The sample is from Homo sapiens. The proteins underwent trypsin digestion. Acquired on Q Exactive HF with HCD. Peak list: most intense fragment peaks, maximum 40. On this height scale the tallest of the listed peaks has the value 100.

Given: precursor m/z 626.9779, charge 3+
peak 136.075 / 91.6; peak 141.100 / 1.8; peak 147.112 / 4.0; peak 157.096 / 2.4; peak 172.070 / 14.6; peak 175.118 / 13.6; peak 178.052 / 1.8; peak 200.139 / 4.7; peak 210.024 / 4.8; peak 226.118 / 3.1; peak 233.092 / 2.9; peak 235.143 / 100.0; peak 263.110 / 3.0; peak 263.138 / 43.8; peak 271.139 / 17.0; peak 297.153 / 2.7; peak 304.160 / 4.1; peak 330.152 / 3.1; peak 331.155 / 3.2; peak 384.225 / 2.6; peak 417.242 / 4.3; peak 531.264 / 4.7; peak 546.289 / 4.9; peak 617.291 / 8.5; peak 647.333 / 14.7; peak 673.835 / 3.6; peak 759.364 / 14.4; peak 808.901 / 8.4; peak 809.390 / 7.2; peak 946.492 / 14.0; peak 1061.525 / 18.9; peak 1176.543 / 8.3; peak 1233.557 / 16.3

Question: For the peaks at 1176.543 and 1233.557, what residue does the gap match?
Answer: The match is glycine (G): gap 57.014, residue mass 57.021.

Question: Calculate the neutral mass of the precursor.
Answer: The expression (m/z − 1.00728) × 3 evaluates to 1877.912 Da.

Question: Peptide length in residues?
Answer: Residue count: 17.

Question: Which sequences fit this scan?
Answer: VYVGNLGN[Deamidated]N[Deamidated]GNKTELER [confident, 98%]

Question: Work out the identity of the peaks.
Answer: 136.075 (immonium Y); 157.096 (internal VG); 172.070 (internal GN); 175.118 (y1); 235.143 (a2); 263.138 (b2); 271.139 (internal VGN); 304.160 (y2); 384.225 (internal VGNL); 417.242 (y3); 531.264 (y9^2); 546.289 (y4); 617.291 (y11^2); 647.333 (y5); 673.835 (y12^2); 759.364 (y14^2); 808.901 (y15^2); 946.492 (y8); 1061.525 (y9); 1176.543 (y10); 1233.557 (y11)

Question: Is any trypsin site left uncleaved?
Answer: 1, C-terminal to K12.

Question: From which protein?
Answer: Serine/arginine-rich splicing factor 3 (SRSF3, P84103), residues 12 to 28.

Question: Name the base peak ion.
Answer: The peak at m/z 235.143 is the ion a2, which here means the first 2 residues (VY), charge 1+, minus CO.